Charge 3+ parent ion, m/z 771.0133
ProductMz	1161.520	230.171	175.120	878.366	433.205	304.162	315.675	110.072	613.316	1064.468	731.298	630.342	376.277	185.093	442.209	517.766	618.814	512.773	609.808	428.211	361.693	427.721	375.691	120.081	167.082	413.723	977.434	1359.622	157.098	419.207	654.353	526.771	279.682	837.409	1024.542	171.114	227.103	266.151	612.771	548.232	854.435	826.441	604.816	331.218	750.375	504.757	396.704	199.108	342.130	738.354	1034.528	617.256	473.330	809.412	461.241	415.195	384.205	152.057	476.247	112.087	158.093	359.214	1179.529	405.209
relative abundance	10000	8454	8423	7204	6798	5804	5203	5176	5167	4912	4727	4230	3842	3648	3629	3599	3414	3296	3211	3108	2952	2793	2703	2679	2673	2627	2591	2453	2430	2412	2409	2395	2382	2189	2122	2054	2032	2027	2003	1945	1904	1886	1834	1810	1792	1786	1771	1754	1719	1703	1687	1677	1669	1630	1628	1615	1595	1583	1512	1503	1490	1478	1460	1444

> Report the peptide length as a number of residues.
17 residues in total.

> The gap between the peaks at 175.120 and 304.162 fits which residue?
It works out to 129.042, which fits glutamate (E) (residue mass 129.043).

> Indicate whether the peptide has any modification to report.
Yes, it is modified: a TMT 6/10/11-plex tag on the N-terminus and phosphorylation on S13.

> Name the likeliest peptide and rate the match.
(tmt)-ERDHSPTPSVFNS(ph)DEER (0.99)

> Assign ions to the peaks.
y1+ +R: 175.120
y2+ +E: 304.162
y3+ +E: 433.205
y4+ +D: 548.232
b1+ +(tmt)-E: 359.214
b3+ +RD: 630.342
b3++: 315.675
b4++ +H: 384.205
b5+ +S: 854.435
b5++: 427.721
b6++ +P: 476.247
b7++ +T: 526.771
b9++ +PS: 618.814
y1-NH3+: 158.093
y3-H2O+: 415.195
y5-H3PO4+: 617.256
y6-H3PO4+: 731.298
y7-H3PO4+: 878.366
y8-H3PO4+: 977.434
y9-H3PO4+: 1064.468
y10-H3PO4+: 1161.520
y12-H3PO4+: 1359.622
b3-NH3+: 613.316
b4-NH3+: 750.375
b4-NH3++: 375.691
b5-NH3+: 837.409
b5-NH3++: 419.207
b7-H2O+: 1034.528
b7-H2O++: 517.766
b9-H2O++: 609.808
a1+: 331.218
a5+: 826.441
parent-H3PO4+++: 738.354
int. SP-CO: 157.098
int. SP-H2O: 167.082
int. PT-CO: 171.114
int. SP: 185.093
int. PT: 199.108
imm H: 110.072
imm R-NH3: 112.087
imm F: 120.081
whole tag: 230.171

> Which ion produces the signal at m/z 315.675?
mz=315.675; ion=b3++; description=the first 3 residues (ERD), charge 2+

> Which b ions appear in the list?
b1, b3, b4, b5, b6, b7 and b9.

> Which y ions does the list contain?
y1, y2, y3 and y4.

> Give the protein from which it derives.
Pre-mRNA 3'-end-processing factor FIP1 (Fip1l1, Q9D824), residues 475 to 491.